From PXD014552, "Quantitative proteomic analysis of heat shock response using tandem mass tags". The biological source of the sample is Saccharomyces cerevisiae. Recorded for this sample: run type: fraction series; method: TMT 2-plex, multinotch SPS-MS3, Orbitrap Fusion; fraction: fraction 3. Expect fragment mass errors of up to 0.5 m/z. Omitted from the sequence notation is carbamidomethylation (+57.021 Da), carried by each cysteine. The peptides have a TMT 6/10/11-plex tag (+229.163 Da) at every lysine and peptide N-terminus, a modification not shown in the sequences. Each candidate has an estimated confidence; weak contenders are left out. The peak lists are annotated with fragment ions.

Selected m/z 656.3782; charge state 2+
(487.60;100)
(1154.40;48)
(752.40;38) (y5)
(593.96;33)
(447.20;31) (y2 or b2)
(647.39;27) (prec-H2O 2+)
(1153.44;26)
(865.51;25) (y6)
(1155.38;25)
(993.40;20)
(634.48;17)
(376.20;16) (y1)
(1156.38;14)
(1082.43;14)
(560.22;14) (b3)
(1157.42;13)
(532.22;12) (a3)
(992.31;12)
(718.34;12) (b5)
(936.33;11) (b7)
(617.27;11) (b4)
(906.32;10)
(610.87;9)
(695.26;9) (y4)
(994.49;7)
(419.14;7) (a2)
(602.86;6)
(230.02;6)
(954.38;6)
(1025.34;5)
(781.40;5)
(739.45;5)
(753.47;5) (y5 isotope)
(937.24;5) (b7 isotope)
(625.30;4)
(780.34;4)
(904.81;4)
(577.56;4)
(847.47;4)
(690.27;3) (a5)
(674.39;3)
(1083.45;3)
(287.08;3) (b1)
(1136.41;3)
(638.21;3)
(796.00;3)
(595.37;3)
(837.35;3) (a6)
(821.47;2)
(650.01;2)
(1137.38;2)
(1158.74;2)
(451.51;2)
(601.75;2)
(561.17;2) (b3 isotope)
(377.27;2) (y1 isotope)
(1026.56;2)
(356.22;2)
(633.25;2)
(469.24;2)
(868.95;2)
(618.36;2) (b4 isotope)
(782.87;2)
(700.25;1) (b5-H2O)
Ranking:
1) GCIGTFAK, 0.99
Modifications: only the fixed ones; Intensity explained: 35%; Backbone bonds with an ion: 6 of 7; Source protein: Uncharacterized protein YOR289W (YOR289W, Q12012); Position in protein: 94-101; Precursor neutral mass: 1310.742 Da; Residues whose order the peaks leave open: F6-A7